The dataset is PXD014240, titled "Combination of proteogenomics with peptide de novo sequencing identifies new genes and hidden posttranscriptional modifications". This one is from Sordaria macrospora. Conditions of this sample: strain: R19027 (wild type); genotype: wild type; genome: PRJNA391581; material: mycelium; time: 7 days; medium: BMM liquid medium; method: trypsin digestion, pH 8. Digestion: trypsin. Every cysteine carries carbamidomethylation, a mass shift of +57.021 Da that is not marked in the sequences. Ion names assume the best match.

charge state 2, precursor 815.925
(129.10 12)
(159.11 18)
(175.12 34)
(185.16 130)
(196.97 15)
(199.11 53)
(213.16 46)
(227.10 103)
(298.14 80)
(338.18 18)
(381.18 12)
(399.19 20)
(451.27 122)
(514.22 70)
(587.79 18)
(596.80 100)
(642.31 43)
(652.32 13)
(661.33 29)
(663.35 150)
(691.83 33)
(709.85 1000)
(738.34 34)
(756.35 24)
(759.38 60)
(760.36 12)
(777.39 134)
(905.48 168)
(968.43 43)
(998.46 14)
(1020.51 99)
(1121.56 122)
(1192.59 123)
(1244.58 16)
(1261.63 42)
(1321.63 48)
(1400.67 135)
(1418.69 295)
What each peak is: 175.12 [y1]; 338.18 [y2]; 451.27 [y3]; 663.35 [y5]; 777.39 [y6]; 905.48 [y7]; 1020.51 [y8]; 1121.56 [y9]; 1192.59 [y10]; 596.80 [y10²⁺]; 1321.63 [y11]; 1418.69 [y12]; 709.85 [y12²⁺]; 759.38 [y13²⁺]; 213.16 [b2]; 760.36 [y6-NH3]; 587.79 [y10-H2O²⁺]; 652.32 [y11-H2O²⁺]; 1400.67 [y12-H2O]; 185.16 [a2]; 199.11 [int PE-CO]; 227.10 [int PE]; 298.14 [int PEA]; 399.19 [int PEAT]; 514.22 [int PEATD]; 642.31 [int PEATDK]
Ranked matches:
1. IVPEATDKNPDLYR, confident
PTMs: none | Chemical formula: C72H115N19O24 | Monoisotopic mass: 1629.8362 Da | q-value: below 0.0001 | Species: Sordaria macrospora | Precursor neutral mass: 1629.835 Da